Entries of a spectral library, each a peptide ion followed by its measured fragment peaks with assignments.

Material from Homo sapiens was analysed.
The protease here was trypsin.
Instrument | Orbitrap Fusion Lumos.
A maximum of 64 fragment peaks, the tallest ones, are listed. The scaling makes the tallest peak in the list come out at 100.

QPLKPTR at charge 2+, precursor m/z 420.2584
101.071: 1 "a1"
110.071: 4
112.087: 4 "immonium R-NH3"
113.071: 1
115.087: 2
129.066: 1
129.103: 47
136.076: 2
149.023: 1
158.093: 2 "y1-NH3"
159.077: 1
162.093: 1
171.139: 16
173.128: 2
175.120: 21 "y1"
180.114: 10
181.098: 8 "int. PT-H2O"
199.108: 1 "int. PT"
208.109: 28 "b2-H2O"
209.092: 8 "b2-NH3"
242.188: 11 "int. LK"
251.161: 3 "y4 2+"
272.173: 2
276.168: 4 "y2"
307.703: 2 "y5 2+"
311.185: 3
320.683: 2
321.192: 2 "b3-H2O"
322.178: 1 "b3-NH3"
329.195: 3
338.183: 2
355.212: 2 "y3-H2O"
356.193: 5 "y3-NH3"
356.233: 3 "y6 2+"
363.178: 2
363.511: 3
371.200: 1
373.221: 71 "y3"
382.148: 2
389.240: 2
389.607: 1
397.153: 4
402.741: 8
411.255: 100 "p-H2O 2+"
411.751: 81 "p-NH3 2+"
449.287: 2 "b4-H2O"
461.114: 2
501.316: 13 "y4"
512.298: 1
597.374: 2 "y5-NH3"
614.401: 32 "y5"
624.393: 2
647.383: 2
711.456: 4 "y6"
Confidence in the match: near certain

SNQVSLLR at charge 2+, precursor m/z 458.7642
101.072: 26 "immonium Q"
110.072: 54
115.050: 8
120.081: 13
129.103: 27
130.086: 10
136.077: 36
143.118: 8
147.114: 18
149.045: 8
156.077: 8
157.062: 12
159.113: 8
169.098: 9
171.114: 11
173.093: 11
173.130: 13
175.120: 49 "y1"
178.061: 7
183.114: 14
185.057: 16 "b2-NH3"
187.109: 27
195.089: 18
199.181: 10
201.124: 28
202.083: 29 "b2"
225.043: 8
239.095: 9
251.151: 8
254.152: 20
266.163: 13
270.146: 12
271.178: 8 "y2-NH3"
272.164: 7
275.125: 7
284.173: 11
288.158: 18
288.205: 15 "y2"
295.104: 8
299.063: 7
313.115: 16 "b3-NH3"
323.173: 10
330.143: 17 "b3"
341.184: 42
349.223: 16 "y6-H2O 2+"
359.195: 11
367.162: 22
375.201: 7
384.188: 8
401.290: 9 "y3"
418.738: 8
422.241: 6
440.255: 7
441.276: 20
456.296: 16
479.217: 7
488.322: 100 "y4"
523.269: 9
524.274: 9
587.391: 63 "y5"
687.339: 15
689.395: 7
698.422: 14 "y6-NH3"
715.451: 42 "y6"
Confidence in the match: near certain